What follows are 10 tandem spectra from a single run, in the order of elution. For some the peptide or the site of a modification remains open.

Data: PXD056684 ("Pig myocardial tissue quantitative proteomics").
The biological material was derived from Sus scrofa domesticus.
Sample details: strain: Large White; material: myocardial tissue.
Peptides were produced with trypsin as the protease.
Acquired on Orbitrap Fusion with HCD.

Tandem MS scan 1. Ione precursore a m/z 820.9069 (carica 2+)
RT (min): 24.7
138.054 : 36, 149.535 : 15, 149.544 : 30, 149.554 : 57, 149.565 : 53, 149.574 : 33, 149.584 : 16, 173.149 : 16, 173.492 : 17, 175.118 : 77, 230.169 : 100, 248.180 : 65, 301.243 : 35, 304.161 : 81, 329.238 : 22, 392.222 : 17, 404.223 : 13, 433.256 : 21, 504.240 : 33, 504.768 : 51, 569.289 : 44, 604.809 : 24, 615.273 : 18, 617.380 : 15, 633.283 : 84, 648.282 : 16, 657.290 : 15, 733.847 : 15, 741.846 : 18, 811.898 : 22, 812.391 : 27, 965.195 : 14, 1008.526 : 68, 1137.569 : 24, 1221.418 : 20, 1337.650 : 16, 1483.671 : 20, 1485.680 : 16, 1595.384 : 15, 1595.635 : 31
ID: [TMT6plex]-VQH[Carbamidomethyl]ELDEAEER 65%
Observed mass: 1639.799 Da
Interpreted peaks:
138.054 : 36 "unknown", 149.535 : 15 "unknown", 149.544 : 30 "unknown", 149.554 : 57 "unknown", 149.565 : 53 "unknown", 149.574 : 33 "unknown", 149.584 : 16 "unknown", 173.149 : 16 "unknown", 173.492 : 17 "unknown", 175.118 : 77 "y1", 230.169 : 100 "cleaved tag", 248.180 : 65 "unknown", 301.243 : 35 "a1", 304.161 : 81 "y2", 329.238 : 22 "b1", 392.222 : 17 "unknown", 404.223 : 13 "unknown", 433.256 : 21 "unknown", 504.240 : 33 "y4", 504.768 : 51 "b6++", 569.289 : 44 "b7++", 604.809 : 24 "b8++", 615.273 : 18 "y5-H2O", 617.380 : 15 "unknown", 633.283 : 84 "y5", 648.282 : 16 "y10-NH3++", 657.290 : 15 "unknown", 733.847 : 15 "b10++", 741.846 : 18 "unknown", 811.898 : 22 "p-H2O++", 812.391 : 27 "p-NH3++", 965.195 : 14 "unknown", 1008.526 : 68 "b6", 1137.569 : 24 "b7", 1221.418 : 20 "unknown", 1337.650 : 16 "b9", 1483.671 : 20 "unknown", 1485.680 : 16 "unknown", 1595.384 : 15 "unknown", 1595.635 : 31 "unknown"

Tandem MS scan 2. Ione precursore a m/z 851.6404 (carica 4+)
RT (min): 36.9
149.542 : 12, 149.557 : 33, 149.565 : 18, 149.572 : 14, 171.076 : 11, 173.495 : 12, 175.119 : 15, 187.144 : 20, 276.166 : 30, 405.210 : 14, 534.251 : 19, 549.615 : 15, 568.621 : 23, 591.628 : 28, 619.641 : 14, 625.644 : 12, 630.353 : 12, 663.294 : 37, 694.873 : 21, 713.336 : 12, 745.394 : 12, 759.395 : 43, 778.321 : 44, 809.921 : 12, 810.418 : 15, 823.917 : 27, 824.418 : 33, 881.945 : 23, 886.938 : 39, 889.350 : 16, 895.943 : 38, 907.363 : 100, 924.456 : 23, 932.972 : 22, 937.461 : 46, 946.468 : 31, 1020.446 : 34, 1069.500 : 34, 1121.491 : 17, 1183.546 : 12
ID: [TMT6plex]-K[TMT6plex]REEEEEEEGSTMN[Deamidated]GSTIEDEEETR as its M+1 isotope 90%
Molecular formula: C130[13C]8H222N34[15N]2O61S | Explained intensity: 72% | Bonds covered: 17 of 24 | Observed mass: 3402.532 Da (M+1 peak)
Interpreted peaks:
149.542 : 12 "unknown", 149.557 : 33 "unknown", 149.565 : 18 "unknown", 149.572 : 14 "unknown", 171.076 : 11 "unknown", 173.495 : 12 "unknown", 175.119 : 15 "y1", 187.144 : 20 "unknown", 276.166 : 30 "y2", 405.210 : 14 "y3", 534.251 : 19 "y4", 549.615 : 15 "b9+++", 568.621 : 23 "b10+++", 591.628 : 28 "unknown", 619.641 : 14 "unknown", 625.644 : 12 "unknown", 630.353 : 12 "b6++", 663.294 : 37 "y5", 694.873 : 21 "b7++", 713.336 : 12 "b14+++", 745.394 : 12 "unknown", 759.395 : 43 "b8++", 778.321 : 44 "y6", 809.921 : 12 "unknown", 810.418 : 15 "unknown", 823.917 : 27 "b9++", 824.418 : 33 "b9++ isotope", 881.945 : 23 "unknown", 886.938 : 39 "b11-H2O++", 889.350 : 16 "y7-H2O", 895.943 : 38 "b11++", 907.363 : 100 "y7", 924.456 : 23 "unknown", 932.972 : 22 "unknown", 937.461 : 46 "b12-H2O++", 946.468 : 31 "b12++", 1020.446 : 34 "y8", 1069.500 : 34 "b14++", 1121.491 : 17 "y9", 1183.546 : 12 "b17-NH3++"

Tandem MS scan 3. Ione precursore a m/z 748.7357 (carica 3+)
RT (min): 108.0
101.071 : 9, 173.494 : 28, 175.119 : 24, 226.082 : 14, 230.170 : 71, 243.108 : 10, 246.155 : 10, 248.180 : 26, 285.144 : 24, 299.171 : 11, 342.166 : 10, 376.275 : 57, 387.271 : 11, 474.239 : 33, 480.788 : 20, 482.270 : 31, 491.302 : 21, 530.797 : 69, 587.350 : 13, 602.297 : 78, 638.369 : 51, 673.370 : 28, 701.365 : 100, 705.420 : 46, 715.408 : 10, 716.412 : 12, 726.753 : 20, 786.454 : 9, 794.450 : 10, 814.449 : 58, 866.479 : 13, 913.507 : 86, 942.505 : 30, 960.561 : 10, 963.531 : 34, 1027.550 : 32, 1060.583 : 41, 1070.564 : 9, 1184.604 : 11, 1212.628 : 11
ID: [TMT6plex]-EDQVLQQNPPK[Succinyl]FDK[TMT6plex] 90%
Molecular formula: C94[13C]8H160N22[15N]2O32 | Explained intensity: 65% | Bonds covered: 12 of 13 | Observed mass: 2243.185 Da
Interpreted peaks:
101.071 : 9 "imm(Q)", 173.494 : 28 "unknown", 175.119 : 24 "unknown", 226.082 : 14 "unknown", 230.170 : 71 "cleaved tag", 243.108 : 10 "internal QN", 246.155 : 10 "y2++", 248.180 : 26 "unknown", 285.144 : 24 "unknown", 299.171 : 11 "unknown", 342.166 : 10 "unknown", 376.275 : 57 "y1", 387.271 : 11 "unknown", 474.239 : 33 "b2", 480.788 : 20 "unknown", 482.270 : 31 "y5++", 491.302 : 21 "y2", 530.797 : 69 "y6++", 587.350 : 13 "unknown", 602.297 : 78 "b3", 638.369 : 51 "y3", 673.370 : 28 "a4", 701.365 : 100 "b4", 705.420 : 46 "unknown", 715.408 : 10 "unknown", 716.412 : 12 "unknown", 726.753 : 20 "unknown", 786.454 : 9 "a5", 794.450 : 10 "unknown", 814.449 : 58 "b5", 866.479 : 13 "y4", 913.507 : 86 "unknown", 942.505 : 30 "b6", 960.561 : 10 "unknown", 963.531 : 34 "y5", 1027.550 : 32 "unknown", 1060.583 : 41 "y6", 1070.564 : 9 "b7", 1184.604 : 11 "b8", 1212.628 : 11 "unknown"

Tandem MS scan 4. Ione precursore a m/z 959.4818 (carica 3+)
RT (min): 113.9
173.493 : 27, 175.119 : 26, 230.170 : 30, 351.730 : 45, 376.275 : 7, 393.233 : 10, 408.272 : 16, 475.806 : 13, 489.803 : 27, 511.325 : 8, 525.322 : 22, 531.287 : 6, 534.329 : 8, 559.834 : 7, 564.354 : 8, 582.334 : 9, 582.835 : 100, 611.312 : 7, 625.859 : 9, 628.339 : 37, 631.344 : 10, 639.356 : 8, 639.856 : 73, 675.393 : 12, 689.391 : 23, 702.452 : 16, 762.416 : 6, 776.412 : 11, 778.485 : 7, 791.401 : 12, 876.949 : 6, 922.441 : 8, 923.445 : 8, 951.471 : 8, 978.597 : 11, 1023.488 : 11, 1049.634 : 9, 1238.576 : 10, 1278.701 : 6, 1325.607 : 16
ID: [TMT6plex]-K[TMT6plex]DLYANNVM[Oxidation]S[Formyl]GGTTMYPGIADR 50%
Observed mass: 2875.424 Da
Interpreted peaks:
173.493 : 27 "unknown", 175.119 : 26 "y1", 230.170 : 30 "cleaved tag", 351.730 : 45 "b2++", 376.275 : 7 "unknown", 393.233 : 10 "unknown", 408.272 : 16 "b3++", 475.806 : 13 "unknown", 489.803 : 27 "b4++", 511.325 : 8 "unknown", 525.322 : 22 "b5++", 531.287 : 6 "y5", 534.329 : 8 "unknown", 559.834 : 7 "unknown", 564.354 : 8 "unknown", 582.334 : 9 "unknown", 582.835 : 100 "unknown", 611.312 : 7 "y6-NH3", 625.859 : 9 "unknown", 628.339 : 37 "y6", 631.344 : 10 "unknown", 639.356 : 8 "unknown", 639.856 : 73 "unknown", 675.393 : 12 "unknown", 689.391 : 23 "unknown", 702.452 : 16 "b2", 762.416 : 6 "b9++", 776.412 : 11 "unknown", 778.485 : 7 "unknown", 791.401 : 12 "y7", 876.949 : 6 "b12++", 922.441 : 8 "y8", 923.445 : 8 "y8 isotope", 951.471 : 8 "unknown", 978.597 : 11 "b4", 1023.488 : 11 "y9", 1049.634 : 9 "b5", 1238.576 : 10 "y12", 1278.701 : 6 "unknown", 1325.607 : 16 "unknown"

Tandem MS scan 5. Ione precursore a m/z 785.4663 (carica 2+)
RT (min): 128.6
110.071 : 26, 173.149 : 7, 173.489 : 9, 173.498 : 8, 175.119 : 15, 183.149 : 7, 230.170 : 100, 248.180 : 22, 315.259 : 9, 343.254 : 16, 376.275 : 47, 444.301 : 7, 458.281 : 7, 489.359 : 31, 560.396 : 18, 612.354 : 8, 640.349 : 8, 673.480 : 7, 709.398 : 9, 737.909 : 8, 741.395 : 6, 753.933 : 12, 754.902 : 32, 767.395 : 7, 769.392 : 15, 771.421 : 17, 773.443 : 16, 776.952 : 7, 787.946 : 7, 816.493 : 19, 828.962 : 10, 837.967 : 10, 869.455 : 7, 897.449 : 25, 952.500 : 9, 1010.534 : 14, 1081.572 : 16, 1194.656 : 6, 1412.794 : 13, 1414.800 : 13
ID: [TMT6plex]-LDE[Dehydrated]AEQLALK[TMT6plex] 45%; or [TMT6plex]-LDE[Dehydrated]AEQIALK[TMT6plex] 45%
The I/L forms fit the peaks equally well.
Observed mass: 1568.918 Da
Interpreted peaks, assuming the first:
110.071 : 26 "unknown", 173.149 : 7 "unknown", 173.489 : 9 "unknown", 173.498 : 8 "unknown", 175.119 : 15 "unknown", 183.149 : 7 "unknown", 230.170 : 100 "cleaved tag", 248.180 : 22 "unknown", 315.259 : 9 "a1", 343.254 : 16 "b1", 376.275 : 47 "y1", 444.301 : 7 "unknown", 458.281 : 7 "b2", 489.359 : 31 "y2", 560.396 : 18 "y3", 612.354 : 8 "a4", 640.349 : 8 "b4", 673.480 : 7 "y4", 709.398 : 9 "unknown", 737.909 : 8 "unknown", 741.395 : 6 "a5", 753.933 : 12 "unknown", 754.902 : 32 "unknown", 767.395 : 7 "unknown", 769.392 : 15 "b5", 771.421 : 17 "unknown", 773.443 : 16 "unknown", 776.952 : 7 "p-NH3++", 787.946 : 7 "unknown", 816.493 : 19 "unknown", 828.962 : 10 "unknown", 837.967 : 10 "unknown", 869.455 : 7 "a6", 897.449 : 25 "b6", 952.500 : 9 "unknown", 1010.534 : 14 "b7", 1081.572 : 16 "b8", 1194.656 : 6 "b9", 1412.794 : 13 "unknown", 1414.800 : 13 "unknown"

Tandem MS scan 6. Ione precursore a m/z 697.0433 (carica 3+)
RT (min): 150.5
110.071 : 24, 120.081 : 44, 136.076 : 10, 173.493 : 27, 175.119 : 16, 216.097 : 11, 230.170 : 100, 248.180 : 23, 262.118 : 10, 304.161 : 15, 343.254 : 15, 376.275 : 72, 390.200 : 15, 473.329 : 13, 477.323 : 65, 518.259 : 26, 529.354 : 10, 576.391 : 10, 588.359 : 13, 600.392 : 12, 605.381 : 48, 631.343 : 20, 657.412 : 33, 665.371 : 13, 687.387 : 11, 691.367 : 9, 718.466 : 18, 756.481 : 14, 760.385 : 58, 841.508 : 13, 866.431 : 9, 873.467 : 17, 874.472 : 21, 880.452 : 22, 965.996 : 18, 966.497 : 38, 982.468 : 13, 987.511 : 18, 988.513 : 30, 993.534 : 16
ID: none found
Observed mass: 2088.108 Da

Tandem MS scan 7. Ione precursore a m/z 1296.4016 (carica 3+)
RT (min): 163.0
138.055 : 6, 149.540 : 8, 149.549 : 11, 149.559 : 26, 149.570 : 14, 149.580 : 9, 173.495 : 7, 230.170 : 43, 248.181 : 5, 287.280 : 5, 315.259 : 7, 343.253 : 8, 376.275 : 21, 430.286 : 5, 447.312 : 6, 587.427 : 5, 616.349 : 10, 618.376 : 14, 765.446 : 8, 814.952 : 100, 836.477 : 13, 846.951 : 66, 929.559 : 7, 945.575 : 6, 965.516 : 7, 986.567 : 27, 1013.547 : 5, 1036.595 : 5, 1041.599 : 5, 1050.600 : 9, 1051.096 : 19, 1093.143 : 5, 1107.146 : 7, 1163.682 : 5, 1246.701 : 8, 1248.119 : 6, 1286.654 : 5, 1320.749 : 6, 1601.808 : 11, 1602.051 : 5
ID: [TMT6plex]-K[TMT6plex]EQTPGK[TMT6plex]GTLEDQIIQANPALEAFGNAK[TMT6plex] as its M+2 isotope 75%; or [TMT6plex]-K[TMT6plex]EQTPGK[TMT6plex]GTLEDQIIQAN[Deamidated]PALEAFGNAK[TMT6plex] as its M+1 isotope 10%
Either deamidation, or the instrument picked a heavier isotope.
Observed mass: 3886.183 Da (M+2 peak)
Interpreted peaks, assuming the first:
138.055 : 6 "unknown", 149.540 : 8 "unknown", 149.549 : 11 "unknown", 149.559 : 26 "unknown", 149.570 : 14 "unknown", 149.580 : 9 "unknown", 173.495 : 7 "unknown", 230.170 : 43 "cleaved tag", 248.181 : 5 "unknown", 287.280 : 5 "unknown", 315.259 : 7 "unknown", 343.253 : 8 "unknown", 376.275 : 21 "y1", 430.286 : 5 "y2-NH3", 447.312 : 6 "y2", 587.427 : 5 "b1", 616.349 : 10 "unknown", 618.376 : 14 "y4", 765.446 : 8 "y5", 814.952 : 100 "unknown", 836.477 : 13 "y6", 846.951 : 66 "unknown", 929.559 : 7 "unknown", 945.575 : 6 "b4", 965.516 : 7 "y7", 986.567 : 27 "b12++", 1013.547 : 5 "unknown", 1036.595 : 5 "unknown", 1041.599 : 5 "b13-H2O++", 1050.600 : 9 "b13++", 1051.096 : 19 "b13++ isotope", 1093.143 : 5 "unknown", 1107.146 : 7 "b14++", 1163.682 : 5 "b15++", 1246.701 : 8 "y10", 1248.119 : 6 "unknown", 1286.654 : 5 "unknown", 1320.749 : 6 "unknown", 1601.808 : 11 "unknown", 1602.051 : 5 "unknown"

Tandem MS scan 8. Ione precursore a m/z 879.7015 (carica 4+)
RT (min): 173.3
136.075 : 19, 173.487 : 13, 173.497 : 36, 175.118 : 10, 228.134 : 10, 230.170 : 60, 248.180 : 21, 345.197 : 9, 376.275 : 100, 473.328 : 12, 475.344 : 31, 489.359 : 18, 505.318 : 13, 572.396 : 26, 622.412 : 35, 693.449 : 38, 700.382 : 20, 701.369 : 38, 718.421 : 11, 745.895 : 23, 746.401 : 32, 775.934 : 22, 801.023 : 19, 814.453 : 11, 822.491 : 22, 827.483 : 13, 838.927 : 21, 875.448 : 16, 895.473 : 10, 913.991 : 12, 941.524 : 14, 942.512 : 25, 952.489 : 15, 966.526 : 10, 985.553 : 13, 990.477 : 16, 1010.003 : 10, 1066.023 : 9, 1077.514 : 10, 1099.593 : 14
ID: [TMT6plex]-N[Deamidated]DLQLQVQAEQDNLADAEERC[Carbamidomethyl]DQLIK[TMT6plex] 80%; or [TMT6plex]-NDLQLQVQAEQDNLADAEERC[Carbamidomethyl]DQLIK[TMT6plex] as its M+1 isotope 5%
Either deamidation, or the instrument picked a heavier isotope.
Observed mass: 3514.777 Da
Interpreted peaks, assuming the first:
136.075 : 19 "unknown", 173.487 : 13 "unknown", 173.497 : 36 "unknown", 175.118 : 10 "unknown", 228.134 : 10 "unknown", 230.170 : 60 "cleaved tag", 248.180 : 21 "unknown", 345.197 : 9 "b1", 376.275 : 100 "y1", 473.328 : 12 "unknown", 475.344 : 31 "unknown", 489.359 : 18 "y2", 505.318 : 13 "unknown", 572.396 : 26 "unknown", 622.412 : 35 "unknown", 693.449 : 38 "unknown", 700.382 : 20 "unknown", 701.369 : 38 "b4", 718.421 : 11 "unknown", 745.895 : 23 "y10++", 746.401 : 32 "y10++ isotope", 775.934 : 22 "unknown", 801.023 : 19 "unknown", 814.453 : 11 "b5", 822.491 : 22 "unknown", 827.483 : 13 "unknown", 838.927 : 21 "y12++", 875.448 : 16 "p-NH3++++", 895.473 : 10 "y13++", 913.991 : 12 "unknown", 941.524 : 14 "unknown", 942.512 : 25 "b6", 952.489 : 15 "y14++", 966.526 : 10 "unknown", 985.553 : 13 "unknown", 990.477 : 16 "unknown", 1010.003 : 10 "y15++", 1066.023 : 9 "unknown", 1077.514 : 10 "unknown", 1099.593 : 14 "unknown"

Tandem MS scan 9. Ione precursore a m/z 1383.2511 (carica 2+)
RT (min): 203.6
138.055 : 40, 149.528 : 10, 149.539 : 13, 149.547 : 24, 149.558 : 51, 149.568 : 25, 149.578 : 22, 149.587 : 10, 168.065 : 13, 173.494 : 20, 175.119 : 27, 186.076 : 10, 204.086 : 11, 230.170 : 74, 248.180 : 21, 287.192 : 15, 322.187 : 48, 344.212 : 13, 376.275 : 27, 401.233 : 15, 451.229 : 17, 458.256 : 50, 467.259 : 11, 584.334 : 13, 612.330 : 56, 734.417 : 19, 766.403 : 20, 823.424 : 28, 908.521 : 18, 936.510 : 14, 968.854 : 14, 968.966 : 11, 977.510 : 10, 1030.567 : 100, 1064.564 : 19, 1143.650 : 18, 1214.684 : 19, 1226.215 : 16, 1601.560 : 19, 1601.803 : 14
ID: [TMT6plex]-GGGGPGPGGLQSGQTIALPAQGLIEFR as its M+1 isotope 99%
Molecular formula: C119[13C]4H199N34[15N]O37 | Explained intensity: 59% | Bonds covered: 16 of 26 | Observed mass: 2764.488 Da (M+1 peak)
Interpreted peaks:
138.055 : 40 "unknown", 149.528 : 10 "unknown", 149.539 : 13 "unknown", 149.547 : 24 "unknown", 149.558 : 51 "unknown", 149.568 : 25 "unknown", 149.578 : 22 "unknown", 149.587 : 10 "unknown", 168.065 : 13 "unknown", 173.494 : 20 "unknown", 175.119 : 27 "y1", 186.076 : 10 "unknown", 204.086 : 11 "unknown", 230.170 : 74 "cleaved tag", 248.180 : 21 "unknown", 287.192 : 15 "b1", 322.187 : 48 "y2", 344.212 : 13 "b2", 376.275 : 27 "unknown", 401.233 : 15 "b3", 451.229 : 17 "y3", 458.256 : 50 "b4", 467.259 : 11 "internal PAQGL", 584.334 : 13 "a6", 612.330 : 56 "b6", 734.417 : 19 "y6", 766.403 : 20 "b8", 823.424 : 28 "b9", 908.521 : 18 "unknown", 936.510 : 14 "b10", 968.854 : 14 "unknown", 968.966 : 11 "unknown", 977.510 : 10 "unknown", 1030.567 : 100 "y9", 1064.564 : 19 "b11", 1143.650 : 18 "y10", 1214.684 : 19 "y11", 1226.215 : 16 "unknown", 1601.560 : 19 "unknown", 1601.803 : 14 "unknown"

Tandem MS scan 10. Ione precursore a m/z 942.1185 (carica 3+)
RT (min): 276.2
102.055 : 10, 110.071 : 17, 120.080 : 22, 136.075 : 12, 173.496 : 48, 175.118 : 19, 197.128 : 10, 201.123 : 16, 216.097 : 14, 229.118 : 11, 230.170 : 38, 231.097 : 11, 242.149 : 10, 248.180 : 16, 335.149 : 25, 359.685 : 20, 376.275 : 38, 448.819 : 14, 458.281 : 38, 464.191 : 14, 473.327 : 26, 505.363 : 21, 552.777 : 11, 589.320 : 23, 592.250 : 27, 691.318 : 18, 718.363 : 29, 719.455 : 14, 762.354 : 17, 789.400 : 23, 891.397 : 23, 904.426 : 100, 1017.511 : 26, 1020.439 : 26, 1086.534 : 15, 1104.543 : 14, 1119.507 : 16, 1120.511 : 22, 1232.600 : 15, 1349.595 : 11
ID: [TMT6plex]-TGSGAADDSLLEQAHNAIGDYFADR as its M+1 isotope 60%
Observed mass: 2823.334 Da (M+1 peak)
Interpreted peaks:
102.055 : 10 "imm(E)", 110.071 : 17 "imm(H)", 120.080 : 22 "imm(F)", 136.075 : 12 "imm(Y)", 173.496 : 48 "unknown", 175.118 : 19 "y1", 197.128 : 10 "unknown", 201.123 : 16 "unknown", 216.097 : 14 "internal SGA", 229.118 : 11 "unknown", 230.170 : 38 "cleaved tag", 231.097 : 11 "unknown", 242.149 : 10 "internal AIG", 248.180 : 16 "unknown", 335.149 : 25 "unknown", 359.685 : 20 "unknown", 376.275 : 38 "unknown", 448.819 : 14 "unknown", 458.281 : 38 "unknown", 464.191 : 14 "unknown", 473.327 : 26 "unknown", 505.363 : 21 "unknown", 552.777 : 11 "unknown", 589.320 : 23 "unknown", 592.250 : 27 "unknown", 691.318 : 18 "unknown", 718.363 : 29 "unknown", 719.455 : 14 "unknown", 762.354 : 17 "unknown", 789.400 : 23 "b7", 891.397 : 23 "unknown", 904.426 : 100 "b8", 1017.511 : 26 "unknown", 1020.439 : 26 "unknown", 1086.534 : 15 "b10-H2O", 1104.543 : 14 "b10", 1119.507 : 16 "unknown", 1120.511 : 22 "unknown", 1232.600 : 15 "unknown", 1349.595 : 11 "unknown"